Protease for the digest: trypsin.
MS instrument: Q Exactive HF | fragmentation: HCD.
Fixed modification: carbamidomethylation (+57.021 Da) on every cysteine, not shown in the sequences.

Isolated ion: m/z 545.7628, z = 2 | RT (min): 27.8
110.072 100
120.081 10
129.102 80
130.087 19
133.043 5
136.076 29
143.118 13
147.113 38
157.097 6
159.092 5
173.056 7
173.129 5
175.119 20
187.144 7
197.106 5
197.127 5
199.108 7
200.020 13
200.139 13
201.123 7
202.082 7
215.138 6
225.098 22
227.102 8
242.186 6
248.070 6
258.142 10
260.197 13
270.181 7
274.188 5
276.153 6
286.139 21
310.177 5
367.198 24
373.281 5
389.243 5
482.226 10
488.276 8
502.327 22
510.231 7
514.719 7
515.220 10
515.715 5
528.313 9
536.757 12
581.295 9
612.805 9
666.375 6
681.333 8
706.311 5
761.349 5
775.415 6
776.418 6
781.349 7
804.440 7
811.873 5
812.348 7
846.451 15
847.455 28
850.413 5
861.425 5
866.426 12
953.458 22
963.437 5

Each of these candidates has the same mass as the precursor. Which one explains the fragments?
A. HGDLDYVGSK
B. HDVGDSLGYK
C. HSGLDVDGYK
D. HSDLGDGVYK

Answer C: HSGLDVDGYK.

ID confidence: 99%
Ions assigned: immonium H at 110.072; y1-H2O+ at 129.102; y1-NH3+ at 130.087; immonium Y at 136.076; y1+ at 147.113; int DG at 173.056; a2+ at 197.106; b2+ at 225.098; int GLD at 286.139; y2+ at 310.177; y3+ at 367.198; y4+ at 482.226; b5+ at 510.231; parent-H2O++ at 536.757; y5+ at 581.295; b7-H2O+ at 706.311; b8+ at 781.349; y8+ at 866.426; y9+ at 953.458